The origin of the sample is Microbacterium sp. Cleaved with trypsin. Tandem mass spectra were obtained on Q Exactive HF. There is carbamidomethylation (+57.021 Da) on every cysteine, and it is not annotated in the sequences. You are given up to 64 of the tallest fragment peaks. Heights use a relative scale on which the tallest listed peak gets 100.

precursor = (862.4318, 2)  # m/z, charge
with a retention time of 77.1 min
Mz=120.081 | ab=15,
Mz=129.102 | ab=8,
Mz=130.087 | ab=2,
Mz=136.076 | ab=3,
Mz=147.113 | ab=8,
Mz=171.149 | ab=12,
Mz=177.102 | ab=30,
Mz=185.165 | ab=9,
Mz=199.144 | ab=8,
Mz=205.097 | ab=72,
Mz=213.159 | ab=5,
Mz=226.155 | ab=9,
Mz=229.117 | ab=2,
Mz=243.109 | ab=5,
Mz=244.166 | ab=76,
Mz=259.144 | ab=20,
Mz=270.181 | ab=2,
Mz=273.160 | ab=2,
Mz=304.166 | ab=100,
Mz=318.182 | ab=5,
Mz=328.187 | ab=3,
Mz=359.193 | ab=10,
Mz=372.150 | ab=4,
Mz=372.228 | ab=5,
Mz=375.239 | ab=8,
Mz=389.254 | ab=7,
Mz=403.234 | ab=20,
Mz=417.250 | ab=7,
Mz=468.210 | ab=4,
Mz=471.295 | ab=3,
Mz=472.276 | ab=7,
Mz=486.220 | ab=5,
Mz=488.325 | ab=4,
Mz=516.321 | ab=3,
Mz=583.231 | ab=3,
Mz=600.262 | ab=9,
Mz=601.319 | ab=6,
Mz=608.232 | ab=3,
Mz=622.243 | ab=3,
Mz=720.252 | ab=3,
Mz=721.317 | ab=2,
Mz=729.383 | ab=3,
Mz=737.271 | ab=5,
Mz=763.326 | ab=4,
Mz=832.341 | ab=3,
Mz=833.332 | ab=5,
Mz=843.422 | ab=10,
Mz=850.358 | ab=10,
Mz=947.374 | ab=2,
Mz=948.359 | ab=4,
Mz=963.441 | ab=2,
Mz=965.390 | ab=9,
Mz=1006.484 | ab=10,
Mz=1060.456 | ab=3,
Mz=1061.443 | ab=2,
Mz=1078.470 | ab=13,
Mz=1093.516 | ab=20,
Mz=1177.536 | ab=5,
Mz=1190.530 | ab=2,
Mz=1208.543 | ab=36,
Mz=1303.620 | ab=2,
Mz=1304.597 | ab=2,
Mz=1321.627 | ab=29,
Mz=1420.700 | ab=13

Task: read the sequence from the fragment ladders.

Precursor m/z = 862.4318, charge = 2+, neutral mass = 1722.849 Da.

y ladder (C-terminus first), start = water + proton (19.018):
y1 147.113: +128.095 = K
y2 244.166: +97.053 = P
y3 359.193: +115.027 = D
y4 472.276: +113.083 = L/I
y5 601.319: +129.043 = E
y6 729.383: +128.064 = Q
y7 843.422: +114.039 = N
y8 1006.484: +163.062 = Y
y9 1093.516: +87.032 = S
y10 1208.543: +115.027 = D
y11 1321.627: +113.084 = L/I
y12 1420.700: +99.073 = V
Whole peptide (MH+) minus the last y ion: 303.16 = maybe F + R, or M(+15.99) + R; order not shown

b ladder from the N-terminus, baseline proton = 1.007:
b2 205.097: +204.090 = maybe F + G; order not shown
b3 304.166: +99.069 = V
b4 403.234: +99.068 = V
b5 516.321: +113.087 = L/I

That gives {204.090}VVLDSYNQELDPK; these steps do not settle the rest. L stands for leucine or isoleucine, which have the same mass.

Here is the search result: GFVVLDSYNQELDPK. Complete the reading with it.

- GF: calculated 204.090, observed 204.090
Calculated mass 1722.846 Da; observed 1722.849 Da.

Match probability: 99%
Explained peaks: 120.081 = immonium F | 129.102 = y1-18 | 130.087 = y1-17 | 136.076 = immonium Y | 147.113 = y1 | 171.149 = int(VV-28) | 177.102 = a2 | 185.165 = int(VL-28) | 199.144 = int(VV) | 205.097 = b2 | 213.159 = int(VL) | 226.155 = y2-18 | 229.117 = int(LD) | 243.109 = int(NQ) | 244.166 = y2 | 304.166 = b3 | 328.187 = int(VLD) | 359.193 = y3 | 372.150 = int(NQE) | 375.239 = a4 | 403.234 = b4 | 472.276 = y4 | 486.220 = int(QELD) | 488.325 = a5 | 516.321 = b5 | 601.319 = y5 | 729.383 = y6 | 843.422 = y7 | 1006.484 = y8 | 1093.516 = y9 | 1190.530 = y10-18 | 1208.543 = y10 | 1303.620 = y11-18 | 1304.597 = y11-17 | 1321.627 = y11 | 1420.700 = y12